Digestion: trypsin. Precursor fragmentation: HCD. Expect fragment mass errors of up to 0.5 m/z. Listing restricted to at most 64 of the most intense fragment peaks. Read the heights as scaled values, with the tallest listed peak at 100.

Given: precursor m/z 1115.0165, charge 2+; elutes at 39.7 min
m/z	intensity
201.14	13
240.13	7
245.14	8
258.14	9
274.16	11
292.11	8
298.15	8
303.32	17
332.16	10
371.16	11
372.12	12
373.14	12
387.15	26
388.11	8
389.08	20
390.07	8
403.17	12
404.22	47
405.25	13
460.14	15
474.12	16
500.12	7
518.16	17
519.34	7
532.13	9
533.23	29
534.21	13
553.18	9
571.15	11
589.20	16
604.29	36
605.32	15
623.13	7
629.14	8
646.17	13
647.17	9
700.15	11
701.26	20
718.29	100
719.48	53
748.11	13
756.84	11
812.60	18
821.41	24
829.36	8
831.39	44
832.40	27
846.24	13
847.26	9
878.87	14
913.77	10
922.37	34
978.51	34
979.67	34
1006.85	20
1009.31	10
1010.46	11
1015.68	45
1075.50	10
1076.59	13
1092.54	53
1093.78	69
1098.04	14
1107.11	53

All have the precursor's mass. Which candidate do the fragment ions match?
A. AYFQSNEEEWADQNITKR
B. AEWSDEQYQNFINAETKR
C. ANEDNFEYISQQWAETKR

B. Matched b and y ions: 3 for A, 17 for B and 4 for C.

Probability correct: 0.99
Fragment matches: y2 (303.32) | y3 (404.22) | y4 (533.23) | y5 (604.29) | y7 (831.39) | y8 (978.51) | y9 (1092.54) | y15++ (922.37) | b2 (201.14) | b3 (387.15) | b4 (474.12) | b5 (589.20) | b7 (846.24) | b8 (1009.31) | y9-NH3 (1075.50) | b5-H2O (571.15) | b6-H2O (700.15) | b7-NH3 (829.36) | y6 or b6 (718.29) | b3 M+1 (388.11) | y3 M+1 (405.25) | y4 M+1 (534.21) | y5 M+1 (605.32) | y7 M+1 (832.40) | b7 M+1 (847.26)